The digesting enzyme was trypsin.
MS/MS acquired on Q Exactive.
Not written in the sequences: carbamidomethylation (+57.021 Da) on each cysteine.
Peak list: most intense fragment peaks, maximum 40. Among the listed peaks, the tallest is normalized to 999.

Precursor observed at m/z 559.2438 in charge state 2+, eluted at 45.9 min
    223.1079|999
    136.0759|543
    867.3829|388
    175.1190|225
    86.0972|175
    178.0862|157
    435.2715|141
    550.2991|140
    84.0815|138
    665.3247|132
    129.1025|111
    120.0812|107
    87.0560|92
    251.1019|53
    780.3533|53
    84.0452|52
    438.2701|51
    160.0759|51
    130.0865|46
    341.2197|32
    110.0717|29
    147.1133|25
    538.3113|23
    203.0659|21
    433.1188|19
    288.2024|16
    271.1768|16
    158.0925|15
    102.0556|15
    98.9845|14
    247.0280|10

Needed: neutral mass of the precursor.
Computed: 1116.473 Da. Method: (m/z − 1.00728) × 2.

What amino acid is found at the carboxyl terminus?
Arginine, symbol R.

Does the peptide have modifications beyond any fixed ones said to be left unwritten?
None.

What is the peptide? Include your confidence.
{"SYSDDDFIR": "confident"}

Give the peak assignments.
  86.0972 immonium L/I
  120.0812 immonium F
  136.0759 immonium Y
  158.0925 y1-NH3
  175.1190 y1
  203.0659 SD internal
  223.1079 a2
  251.1019 b2
  271.1768 y2-NH3
  288.2024 y2
  433.1188 SDDD internal
  435.2715 y3
  550.2991 y4
  665.3247 y5
  780.3533 y6
  867.3829 y7